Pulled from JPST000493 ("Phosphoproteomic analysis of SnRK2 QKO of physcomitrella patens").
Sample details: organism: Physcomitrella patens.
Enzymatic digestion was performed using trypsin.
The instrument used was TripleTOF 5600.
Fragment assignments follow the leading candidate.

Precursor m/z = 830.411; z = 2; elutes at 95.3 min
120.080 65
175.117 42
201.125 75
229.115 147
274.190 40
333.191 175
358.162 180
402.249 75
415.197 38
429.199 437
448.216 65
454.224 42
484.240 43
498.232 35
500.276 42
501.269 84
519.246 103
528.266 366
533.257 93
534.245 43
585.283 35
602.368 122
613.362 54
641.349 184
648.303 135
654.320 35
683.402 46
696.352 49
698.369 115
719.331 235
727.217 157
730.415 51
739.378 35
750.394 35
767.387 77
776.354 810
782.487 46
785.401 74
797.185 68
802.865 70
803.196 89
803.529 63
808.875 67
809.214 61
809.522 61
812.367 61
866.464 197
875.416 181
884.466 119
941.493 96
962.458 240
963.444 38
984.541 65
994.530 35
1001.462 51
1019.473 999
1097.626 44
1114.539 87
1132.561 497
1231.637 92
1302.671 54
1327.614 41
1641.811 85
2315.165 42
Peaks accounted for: 1019.473 y11, 776.354 y8, 1132.561 y12, 429.199 b4, 528.266 b5, 962.458 y10, 719.331 y7, 866.464 b9-H2O, 641.349 b6, 875.416 y9, 358.162 b3, 333.191 y3, 229.115 b2, 648.303 y6, 884.466 b9, 698.369 b7, 519.246 y5, 941.493 b10, 1231.637 y13, 1114.539 y12-H2O, 767.387 b8-H2O, 201.125 a2, 785.401 b8, 448.216 y4, 1302.671 y14, 1001.462 y11-H2O, 175.117 y1, 1327.614 b14, 994.530 b11-H2O
Best candidate: DIEAVLGSVGAEADSAR
Posterior probability: 99%
Also possible: none close
Formula: C68H114N20O28
Monoisotopic mass: 1658.8111 Da
Share of listed intensity explained: 74%
Bonds covered: 14 of 16
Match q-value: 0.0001